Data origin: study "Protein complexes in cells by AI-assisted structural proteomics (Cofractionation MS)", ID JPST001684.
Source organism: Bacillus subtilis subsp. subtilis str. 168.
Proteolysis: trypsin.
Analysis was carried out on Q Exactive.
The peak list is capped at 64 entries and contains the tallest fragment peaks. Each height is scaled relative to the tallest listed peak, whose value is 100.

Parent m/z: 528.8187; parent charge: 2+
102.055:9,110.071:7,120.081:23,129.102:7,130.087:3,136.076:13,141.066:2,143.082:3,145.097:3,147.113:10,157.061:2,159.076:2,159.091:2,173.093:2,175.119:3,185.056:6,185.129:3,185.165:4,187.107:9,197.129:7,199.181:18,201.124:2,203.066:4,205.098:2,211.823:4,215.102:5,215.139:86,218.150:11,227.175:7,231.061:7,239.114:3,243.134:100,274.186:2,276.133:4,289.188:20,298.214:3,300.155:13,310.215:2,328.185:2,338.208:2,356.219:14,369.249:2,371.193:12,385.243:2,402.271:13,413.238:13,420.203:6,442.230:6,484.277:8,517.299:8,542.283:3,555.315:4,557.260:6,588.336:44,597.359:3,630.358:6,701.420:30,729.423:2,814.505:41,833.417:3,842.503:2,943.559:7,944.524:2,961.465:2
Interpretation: LELIADIAAK
Estimated probability: 99%
PTMs: none | Elemental formula: C48H85N11O15 | Monoisotopic mass: 1055.6227 Da | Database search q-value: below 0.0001 | Protein match: Probable NADH-dependent butanol dehydrogenase 2 (yugK, O05240) | Position in protein: 355-364 | Protein's organism: Bacillus subtilis | Neutral mass: 1055.623 Da
Annotated peaks:
102.055:9 "E immonium",110.071:7 "?",120.081:23 "?",129.102:7 "y1-H2O",130.087:3 "y1-NH3",136.076:13 "?",141.066:2 "?",143.082:3 "internal AA",145.097:3 "?",147.113:10 "y1",157.061:2 "?",159.076:2 "?",159.091:2 "?",173.093:2 "?",175.119:3 "?",185.056:6 "?",185.129:3 "internal IA",185.165:4 "?",187.107:9 "?",197.129:7 "?",199.181:18 "internal LI-CO",201.124:2 "y2-NH3",203.066:4 "?",205.098:2 "?",211.823:4 "?",215.102:5 "?",215.139:86 "a2",218.150:11 "y2",227.175:7 "internal LI",231.061:7 "?",239.114:3 "?",243.134:100 "b2",274.186:2 "?",276.133:4 "?",289.188:20 "y3",298.214:3 "internal LIA",300.155:13 "internal IAD",310.215:2 "?",328.185:2 "?",338.208:2 "b3-H2O",356.219:14 "b3",369.249:2 "?",371.193:12 "internal ADIA",385.243:2 "y4-NH3",402.271:13 "y4",413.238:13 "internal LIAD",420.203:6 "?",442.230:6 "?",484.277:8 "?",517.299:8 "y5",542.283:3 "?",555.315:4 "?",557.260:6 "?",588.336:44 "y6",597.359:3 "?",630.358:6 "?",701.420:30 "y7",729.423:2 "?",814.505:41 "y8",833.417:3 "?",842.503:2 "?",943.559:7 "?",944.524:2 "?",961.465:2 "?"